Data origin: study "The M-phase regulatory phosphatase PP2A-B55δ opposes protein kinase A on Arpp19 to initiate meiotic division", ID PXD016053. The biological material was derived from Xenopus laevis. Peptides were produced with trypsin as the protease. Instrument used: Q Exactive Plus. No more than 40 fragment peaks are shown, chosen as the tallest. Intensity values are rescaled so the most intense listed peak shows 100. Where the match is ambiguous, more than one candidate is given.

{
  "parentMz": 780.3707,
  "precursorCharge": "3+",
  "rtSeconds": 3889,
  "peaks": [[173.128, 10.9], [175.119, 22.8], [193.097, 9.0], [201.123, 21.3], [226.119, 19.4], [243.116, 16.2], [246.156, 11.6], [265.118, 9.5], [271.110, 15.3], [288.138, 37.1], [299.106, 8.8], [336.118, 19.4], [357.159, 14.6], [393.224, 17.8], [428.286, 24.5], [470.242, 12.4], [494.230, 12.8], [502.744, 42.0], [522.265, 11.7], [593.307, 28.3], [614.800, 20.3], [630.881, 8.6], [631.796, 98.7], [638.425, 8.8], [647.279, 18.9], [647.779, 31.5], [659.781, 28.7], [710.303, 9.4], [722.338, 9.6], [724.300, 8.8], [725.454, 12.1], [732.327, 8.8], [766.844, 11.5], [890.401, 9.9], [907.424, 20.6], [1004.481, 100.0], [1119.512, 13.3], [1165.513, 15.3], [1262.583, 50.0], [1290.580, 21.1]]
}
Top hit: ACLISLGYDIGNDPQGEAEFAR [near certain]
Modified residues: none
Theoretical neutral mass: 2338.0900 Da
Matched intensity: 51%
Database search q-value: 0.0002
Neutral mass: 2338.090 Da
Annotated peaks:
y1	175.119
y2	246.156
y3	393.224
y4	522.265
y5	593.307
y6	722.338
y8	907.424
y9	1004.481
y9(2+)	502.744
y10	1119.512
y12	1290.580
b3	288.138
y8-NH3	890.401
y9-NH3(2+)	494.230
b5-H2O	470.242
internal-IS-CO	173.128
internal-IS	201.123
internal-PQ	226.119
internal-GYD	336.118